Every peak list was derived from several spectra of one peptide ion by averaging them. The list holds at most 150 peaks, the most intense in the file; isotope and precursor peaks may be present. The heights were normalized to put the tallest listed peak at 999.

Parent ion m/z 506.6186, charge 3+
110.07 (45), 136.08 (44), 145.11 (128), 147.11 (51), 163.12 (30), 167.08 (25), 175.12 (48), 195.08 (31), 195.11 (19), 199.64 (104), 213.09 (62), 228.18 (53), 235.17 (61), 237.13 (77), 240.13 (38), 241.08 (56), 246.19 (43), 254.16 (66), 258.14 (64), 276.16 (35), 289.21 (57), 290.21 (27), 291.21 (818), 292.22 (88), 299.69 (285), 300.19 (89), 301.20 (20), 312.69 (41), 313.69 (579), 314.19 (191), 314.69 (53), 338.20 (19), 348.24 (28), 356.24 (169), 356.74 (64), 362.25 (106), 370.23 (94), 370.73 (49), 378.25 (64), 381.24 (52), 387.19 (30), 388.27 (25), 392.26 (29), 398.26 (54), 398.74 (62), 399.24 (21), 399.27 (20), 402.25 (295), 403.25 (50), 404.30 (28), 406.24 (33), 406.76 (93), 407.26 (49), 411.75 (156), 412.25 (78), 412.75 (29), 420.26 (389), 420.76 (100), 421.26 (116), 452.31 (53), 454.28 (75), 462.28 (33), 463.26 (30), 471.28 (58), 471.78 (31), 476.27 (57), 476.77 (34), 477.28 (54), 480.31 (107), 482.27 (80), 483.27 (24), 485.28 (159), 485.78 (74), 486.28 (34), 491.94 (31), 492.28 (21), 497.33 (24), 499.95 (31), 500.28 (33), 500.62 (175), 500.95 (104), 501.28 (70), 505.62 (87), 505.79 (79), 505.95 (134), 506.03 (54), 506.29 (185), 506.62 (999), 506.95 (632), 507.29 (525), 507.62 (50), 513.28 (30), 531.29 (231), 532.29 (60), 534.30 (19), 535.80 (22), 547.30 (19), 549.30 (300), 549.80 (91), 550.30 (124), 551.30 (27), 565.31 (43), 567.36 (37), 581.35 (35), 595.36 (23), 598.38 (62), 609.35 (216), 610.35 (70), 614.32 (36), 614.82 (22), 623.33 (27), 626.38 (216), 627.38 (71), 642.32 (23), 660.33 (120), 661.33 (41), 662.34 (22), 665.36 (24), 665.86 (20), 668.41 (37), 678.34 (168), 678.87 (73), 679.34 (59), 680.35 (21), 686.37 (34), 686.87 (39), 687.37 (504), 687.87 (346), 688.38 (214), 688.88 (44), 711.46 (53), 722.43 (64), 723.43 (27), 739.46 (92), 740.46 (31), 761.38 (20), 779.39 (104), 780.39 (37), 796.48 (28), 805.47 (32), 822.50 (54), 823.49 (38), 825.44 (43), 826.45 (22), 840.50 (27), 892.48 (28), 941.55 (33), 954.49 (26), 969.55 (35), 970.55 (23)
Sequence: (itraq4)-PRVELTEEEK(itraq4), very strong
Mods: an iTRAQ 4-plex tag on the N-terminus and an iTRAQ 4-plex tag on K10
Elemental formula: C60[13C]6H112N16[15N]2O22
Monoisotopic mass: 1516.8341 Da
Matched intensity: 63%
Backbone bonds with an ion: 8 of 9
Labelled peaks:
* 291.21 = y1
* 420.26 = y2
* 549.30 = y3
* 678.34 = y4
* 779.39 = y5
* 892.48 = y6
* 398.26 = b2
* 199.64 = b2++
* 497.33 = b3
* 626.38 = b4
* 313.69 = b4++
* 739.46 = b5
* 370.23 = b5++
* 840.50 = b6
* 969.55 = b7
* 485.28 = b7++
* 614.32 = b9++
* 402.25 = y2-H2O
* 531.29 = y3-H2O
* 660.33 = y4-H2O
* 761.38 = y5-H2O
* 381.24 = b2-NH3
* 480.31 = b3-NH3
* 609.35 = b4-NH3
* 722.43 = b5-NH3
* 822.50 = b6-H2O
* 411.75 = b6-H2O++
* 476.27 = b7-H2O++
* 598.38 = a4
* 711.46 = a5
* 941.55 = a7
* 500.62 = precursor-H2O+++
* 506.62 = precursor+++
* 145.11 = intact tag
* 292.22 = y1 13C
* 314.19 = b4++ 13C
* 314.69 = b4++ 13C2
* 370.73 = b5++ 13C
* 399.27 = b2 13C
* 403.25 = y2-H2O 13C
* 412.25 = b6-H2O++ 13C
* 412.75 = b6-H2O++ 13C2
* 421.26 = y2 13C
* 476.77 = b7-H2O++ 13C
* 485.78 = b7++ 13C
* 486.28 = b7++ 13C2
* 500.95 = precursor-H2O+++ 13C
* 501.28 = precursor-H2O+++ 13C2
* 506.95 = precursor+++ 13C
* 507.29 = precursor+++ 13C2
* 507.62 = precursor+++ 13C3
* 532.29 = y3-H2O 13C
* 550.30 = y3 13C
* 551.30 = y3 13C2
* 610.35 = b4-NH3 13C
* 614.82 = b9++ 13C
* 627.38 = b4 13C
* 661.33 = y4-H2O 13C
* 662.34 = y4-H2O 13C2
* 679.34 = y4 13C
* 680.35 = y4 13C2
* 723.43 = b5-NH3 13C
* 740.46 = b5 13C
* 780.39 = y5 13C
* 823.49 = b6-H2O 13C
* 970.55 = b7 13C

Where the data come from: The biological source of the sample is Plasmodium falciparum. Fragmentation by HCD.